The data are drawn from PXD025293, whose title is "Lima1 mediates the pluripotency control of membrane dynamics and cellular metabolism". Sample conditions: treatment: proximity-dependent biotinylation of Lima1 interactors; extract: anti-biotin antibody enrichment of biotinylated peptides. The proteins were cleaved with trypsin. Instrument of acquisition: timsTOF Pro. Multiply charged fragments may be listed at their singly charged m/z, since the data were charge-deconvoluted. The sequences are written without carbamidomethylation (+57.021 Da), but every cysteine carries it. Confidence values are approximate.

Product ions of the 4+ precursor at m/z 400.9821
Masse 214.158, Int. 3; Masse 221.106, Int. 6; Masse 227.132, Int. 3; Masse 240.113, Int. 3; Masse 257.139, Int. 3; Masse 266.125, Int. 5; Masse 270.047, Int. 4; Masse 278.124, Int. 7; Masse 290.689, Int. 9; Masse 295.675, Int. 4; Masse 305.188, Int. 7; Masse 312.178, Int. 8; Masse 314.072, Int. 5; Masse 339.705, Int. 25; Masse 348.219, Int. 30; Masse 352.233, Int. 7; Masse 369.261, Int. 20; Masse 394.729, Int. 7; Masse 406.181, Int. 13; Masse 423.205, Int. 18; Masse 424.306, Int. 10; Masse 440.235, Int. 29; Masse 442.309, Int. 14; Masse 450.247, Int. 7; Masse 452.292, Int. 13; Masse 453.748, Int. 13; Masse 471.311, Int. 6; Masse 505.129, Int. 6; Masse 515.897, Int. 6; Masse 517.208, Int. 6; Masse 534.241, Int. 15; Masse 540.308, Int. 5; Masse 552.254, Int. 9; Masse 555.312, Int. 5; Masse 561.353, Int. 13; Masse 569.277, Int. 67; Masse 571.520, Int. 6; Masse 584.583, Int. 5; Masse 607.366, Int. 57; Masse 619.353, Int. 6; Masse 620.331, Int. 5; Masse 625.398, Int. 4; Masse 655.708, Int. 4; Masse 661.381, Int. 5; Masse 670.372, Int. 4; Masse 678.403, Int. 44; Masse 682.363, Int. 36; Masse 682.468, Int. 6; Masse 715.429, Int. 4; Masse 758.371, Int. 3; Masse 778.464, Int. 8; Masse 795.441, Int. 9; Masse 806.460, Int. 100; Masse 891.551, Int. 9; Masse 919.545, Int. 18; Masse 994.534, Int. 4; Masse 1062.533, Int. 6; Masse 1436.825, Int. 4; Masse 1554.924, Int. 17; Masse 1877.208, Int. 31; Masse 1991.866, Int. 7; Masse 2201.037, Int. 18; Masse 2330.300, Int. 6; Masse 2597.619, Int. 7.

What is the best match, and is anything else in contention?
RIVTHAQLLEQHR (0.99)

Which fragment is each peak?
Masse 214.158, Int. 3 n/a; Masse 221.106, Int. 6 n/a; Masse 227.132, Int. 3 n/a; Masse 240.113, Int. 3 n/a; Masse 257.139, Int. 3 n/a; Masse 266.125, Int. 5 int QH; Masse 270.047, Int. 4 n/a; Masse 278.124, Int. 7 n/a; Masse 290.689, Int. 9 n/a; Masse 295.675, Int. 4 b5-NH3++; Masse 305.188, Int. 7 n/a; Masse 312.178, Int. 8 y2; Masse 314.072, Int. 5 n/a; Masse 339.705, Int. 25 b6++; Masse 348.219, Int. 30 n/a; Masse 352.233, Int. 7 b3-NH3; Masse 369.261, Int. 20 b3; Masse 394.729, Int. 7 b7-H2O++; Masse 406.181, Int. 13 n/a; Masse 423.205, Int. 18 y3-NH3; Masse 424.306, Int. 10 n/a; Masse 440.235, Int. 29 y3; Masse 442.309, Int. 14 n/a; Masse 450.247, Int. 7 int HAQL; Masse 452.292, Int. 13 b4-H2O; Masse 453.748, Int. 13 n/a; Masse 471.311, Int. 6 n/a; Masse 505.129, Int. 6 n/a; Masse 515.897, Int. 6 n/a; Masse 517.208, Int. 6 n/a; Masse 534.241, Int. 15 n/a; Masse 540.308, Int. 5 n/a; Masse 552.254, Int. 9 y4-NH3; Masse 555.312, Int. 5 n/a; Masse 561.353, Int. 13 n/a; Masse 569.277, Int. 67 y4; Masse 571.520, Int. 6 n/a; Masse 584.583, Int. 5 n/a; Masse 607.366, Int. 57 b5; Masse 619.353, Int. 6 n/a; Masse 620.331, Int. 5 n/a; Masse 625.398, Int. 4 n/a; Masse 655.708, Int. 4 n/a; Masse 661.381, Int. 5 b6-NH3; Masse 670.372, Int. 4 n/a; Masse 678.403, Int. 44 b6; Masse 682.363, Int. 36 y5; Masse 682.468, Int. 6 n/a; Masse 715.429, Int. 4 n/a; Masse 758.371, Int. 3 n/a; Masse 778.464, Int. 8 a7; Masse 795.441, Int. 9 y6; Masse 806.460, Int. 100 b7; Masse 891.551, Int. 9 a8; Masse 919.545, Int. 18 b8; Masse 994.534, Int. 4 y8; Masse 1062.533, Int. 6 n/a; Masse 1436.825, Int. 4 n/a; Masse 1554.924, Int. 17 n/a; Masse 1877.208, Int. 31 n/a; Masse 1991.866, Int. 7 n/a; Masse 2201.037, Int. 18 n/a; Masse 2330.300, Int. 6 n/a; Masse 2597.619, Int. 7 n/a.

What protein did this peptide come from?
Multifunctional protein CAD (Cad, B2RQC6), residues 842 to 854.

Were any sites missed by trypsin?
The missed-cleavage count is 1, with no cut after R1.

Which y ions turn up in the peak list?
y2, y3, y4, y5, y6 and y8.